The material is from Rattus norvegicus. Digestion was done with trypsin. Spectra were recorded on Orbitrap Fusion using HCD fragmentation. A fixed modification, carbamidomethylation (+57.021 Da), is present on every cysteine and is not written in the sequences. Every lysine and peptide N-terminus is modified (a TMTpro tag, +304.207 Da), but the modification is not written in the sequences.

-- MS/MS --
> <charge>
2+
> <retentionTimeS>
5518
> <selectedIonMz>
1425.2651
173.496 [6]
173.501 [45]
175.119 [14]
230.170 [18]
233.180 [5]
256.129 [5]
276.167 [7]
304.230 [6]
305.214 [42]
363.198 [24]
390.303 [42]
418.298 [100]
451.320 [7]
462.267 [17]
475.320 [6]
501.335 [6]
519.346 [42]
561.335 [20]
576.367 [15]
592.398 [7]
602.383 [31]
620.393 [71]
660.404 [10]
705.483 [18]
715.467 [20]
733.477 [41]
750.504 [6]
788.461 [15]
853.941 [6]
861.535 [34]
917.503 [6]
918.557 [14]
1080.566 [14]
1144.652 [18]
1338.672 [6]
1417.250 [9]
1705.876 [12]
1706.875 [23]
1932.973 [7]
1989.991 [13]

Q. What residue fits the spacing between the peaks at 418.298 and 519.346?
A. The two peaks differ by 101.048; this matches threonine (T), residue mass 101.048.

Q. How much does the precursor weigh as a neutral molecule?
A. By the relation M = (m/z − 1.00728) × 2, M is 2848.516 Da.

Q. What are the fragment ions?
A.
175.119,y1
256.129,int PGT
276.167,y2
305.214,cleaved tag
363.198,y3
390.303,a1
418.298,b1
462.267,y4
501.335,b2-H2O
519.346,b2
561.335,y5
592.398,a3
602.383,b3-H2O
620.393,b3
660.404,y6
705.483,a4
715.467,b4-H2O
733.477,b4
788.461,y7
861.535,b5
917.503,y8
918.557,b6
1080.566,y9
1144.652,b8
1705.876,y15
1706.875,y15 13C

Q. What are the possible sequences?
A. ITTIQGPEPGTLQEYEQVVVSTR
Probability: 0.99
Close rivals: none

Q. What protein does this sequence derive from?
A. Ankyrin 1 (Ank1, A0A8I5ZJ94), residues 1770 to 1792.